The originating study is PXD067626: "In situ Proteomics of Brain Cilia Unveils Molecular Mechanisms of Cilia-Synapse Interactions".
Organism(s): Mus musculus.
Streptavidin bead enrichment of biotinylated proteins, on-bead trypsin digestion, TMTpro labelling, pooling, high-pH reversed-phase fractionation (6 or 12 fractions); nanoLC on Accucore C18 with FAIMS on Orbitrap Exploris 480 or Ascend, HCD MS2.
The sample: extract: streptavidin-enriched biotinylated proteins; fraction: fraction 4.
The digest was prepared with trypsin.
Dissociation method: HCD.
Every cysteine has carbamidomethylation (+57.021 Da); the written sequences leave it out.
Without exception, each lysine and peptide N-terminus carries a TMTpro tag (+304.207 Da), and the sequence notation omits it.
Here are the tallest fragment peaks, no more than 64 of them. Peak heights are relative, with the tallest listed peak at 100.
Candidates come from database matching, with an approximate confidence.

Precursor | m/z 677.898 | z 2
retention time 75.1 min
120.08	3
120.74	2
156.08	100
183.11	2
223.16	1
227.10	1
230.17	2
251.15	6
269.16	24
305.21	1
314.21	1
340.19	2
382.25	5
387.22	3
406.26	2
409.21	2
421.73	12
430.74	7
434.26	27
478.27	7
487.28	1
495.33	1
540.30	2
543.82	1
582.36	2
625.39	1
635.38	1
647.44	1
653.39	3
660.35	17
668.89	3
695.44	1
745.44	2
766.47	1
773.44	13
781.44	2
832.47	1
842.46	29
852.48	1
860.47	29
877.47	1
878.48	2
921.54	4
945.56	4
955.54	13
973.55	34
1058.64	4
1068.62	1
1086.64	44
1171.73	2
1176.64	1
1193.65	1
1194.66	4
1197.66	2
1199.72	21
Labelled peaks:
156.08  y1
269.16  y2
382.25  y3
495.33  y4
582.36  y5
695.44  y6
921.54  y8
434.26  b1
660.35  b3
773.44  b4
860.47  b5
973.55  b6
1086.64  b7
1199.72  b8
251.15  y2-H2O
842.46  b5-H2O
955.54  b6-H2O
1068.62  b7-H2O
406.26  a1
745.44  a4
832.47  a5
945.56  a6
1058.64  a7
1171.73  a8
668.89  parent-H2O²⁺
227.10  int. PE
314.21  int. LSL
340.19  int. PEL
540.30  int. PELSL
653.39  int. PELSLL
305.21  cleaved tag
Likeliest peptide: EPELSLLLH
Match confidence: very high
PTMs: only the fixed ones | Elemental formula: C56[13C]7H104N12[15N]2O18 | Matched intensity: 87% | Organism: Mus musculus | Neutral mass: 1353.781 Da | Specificity: one end was not made by the enzyme